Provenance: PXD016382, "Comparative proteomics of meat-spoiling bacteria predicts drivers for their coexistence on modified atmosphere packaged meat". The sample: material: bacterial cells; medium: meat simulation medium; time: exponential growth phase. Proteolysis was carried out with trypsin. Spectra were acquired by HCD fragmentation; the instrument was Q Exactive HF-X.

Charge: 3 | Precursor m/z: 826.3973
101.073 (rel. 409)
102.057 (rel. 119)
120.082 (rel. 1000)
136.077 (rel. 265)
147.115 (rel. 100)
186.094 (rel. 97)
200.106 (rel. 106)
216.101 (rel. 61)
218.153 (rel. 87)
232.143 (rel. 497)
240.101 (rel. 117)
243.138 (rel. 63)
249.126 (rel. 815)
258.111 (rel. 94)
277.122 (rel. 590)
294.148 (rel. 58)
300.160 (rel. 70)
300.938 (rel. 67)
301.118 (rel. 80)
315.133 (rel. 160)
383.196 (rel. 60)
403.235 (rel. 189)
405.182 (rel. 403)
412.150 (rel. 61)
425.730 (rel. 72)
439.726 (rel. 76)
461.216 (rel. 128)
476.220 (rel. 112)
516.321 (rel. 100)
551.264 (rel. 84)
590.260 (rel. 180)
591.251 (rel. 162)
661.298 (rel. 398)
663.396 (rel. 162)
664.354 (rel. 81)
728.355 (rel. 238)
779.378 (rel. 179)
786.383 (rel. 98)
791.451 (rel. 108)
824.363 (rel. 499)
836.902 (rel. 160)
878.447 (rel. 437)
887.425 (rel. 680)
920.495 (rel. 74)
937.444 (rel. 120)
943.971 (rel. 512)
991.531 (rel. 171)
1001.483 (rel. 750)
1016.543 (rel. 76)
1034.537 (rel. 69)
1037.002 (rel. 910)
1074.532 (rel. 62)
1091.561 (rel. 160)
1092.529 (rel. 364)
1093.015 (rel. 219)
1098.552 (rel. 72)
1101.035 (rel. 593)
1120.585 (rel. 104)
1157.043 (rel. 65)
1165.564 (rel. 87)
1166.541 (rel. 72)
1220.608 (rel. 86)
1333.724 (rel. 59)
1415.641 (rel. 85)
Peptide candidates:
* FEQADITTRPMSYLYAENDGR 0.99
Chemical formula: C107H161N29O37S | Precursor mass error: +15.0 ppm | Explained intensity: 74% | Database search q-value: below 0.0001 | Order taken from the database: P10-Y13, N18-D19, G20-R21
Explained peaks:
* 232.14 = y2
* 461.22 = y4
* 590.26 = y5
* 661.30 = y6
* 824.36 = y7
* 937.44 = y8
* 1415.64 = y12
* 786.38 = y13 2+
* 836.90 = y14 2+
* 887.43 = y15 2+
* 943.97 = y16 2+
* 1001.48 = y17 2+
* 1037.00 = y18 2+
* 1101.04 = y19 2+
* 1165.56 = y20 2+
* 277.12 = b2
* 405.18 = b3
* 476.22 = b4
* 591.25 = b5
* 1092.53 = y19-NH3 2+
* 1157.04 = y20-NH3 2+
* 249.13 = a2
* 200.11 = int QA
* 240.10 = int EQ-H2O
* 258.11 = int EQ
* 300.16 = int ADI
* 315.13 = int QAD
* 101.07 = imm(Q)
* 102.06 = imm(E)
* 120.08 = imm(F)
* 136.08 = imm(Y)